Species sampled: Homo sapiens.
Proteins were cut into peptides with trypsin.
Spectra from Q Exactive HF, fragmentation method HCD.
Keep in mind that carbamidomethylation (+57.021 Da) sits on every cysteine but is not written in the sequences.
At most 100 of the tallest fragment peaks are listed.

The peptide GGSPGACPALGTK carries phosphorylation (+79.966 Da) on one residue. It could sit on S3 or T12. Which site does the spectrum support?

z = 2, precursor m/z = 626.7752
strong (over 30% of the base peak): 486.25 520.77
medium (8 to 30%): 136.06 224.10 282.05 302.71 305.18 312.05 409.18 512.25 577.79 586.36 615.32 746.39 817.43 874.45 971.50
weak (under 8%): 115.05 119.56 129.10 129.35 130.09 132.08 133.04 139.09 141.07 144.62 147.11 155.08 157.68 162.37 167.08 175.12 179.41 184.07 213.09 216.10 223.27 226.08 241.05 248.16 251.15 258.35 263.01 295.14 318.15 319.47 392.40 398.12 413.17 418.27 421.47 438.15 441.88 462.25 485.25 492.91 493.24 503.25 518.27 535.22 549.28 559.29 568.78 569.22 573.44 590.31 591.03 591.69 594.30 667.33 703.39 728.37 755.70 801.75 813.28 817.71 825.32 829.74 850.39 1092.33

Ion evidence (y10 2+ at 486.25, y6 at 586.36 and y8 at 817.43) fits S3, not T12. The modified residue is S3: GGS(+79.97)PGACPALGTK.

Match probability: 0.99
Peak annotations: 115.05 (b2) | 129.10 (y1-H2O) | 130.09 (y1-NH3) | 133.04 (immonium C(cam)) | 147.11 (y1) | 155.08 (internal-PG) | 184.07 (b3-H3PO4) | 248.16 (y2) | 282.05 (b3) | 305.18 (y3) | 409.18 (b6-H3PO4) | 418.27 (y4) | 486.25 (y10 2+) | 520.77 (y11-H3PO4 2+) | 549.28 (y12-H3PO4 2+) | 569.22 (b7-H3PO4) | 577.79 (prec-H3PO4 2+) | 586.36 (y6) | 728.37 (y7-H2O) | 746.39 (y7) | 817.43 (y8) | 850.39 (b10-H3PO4) | 874.45 (y9) | 971.50 (y10)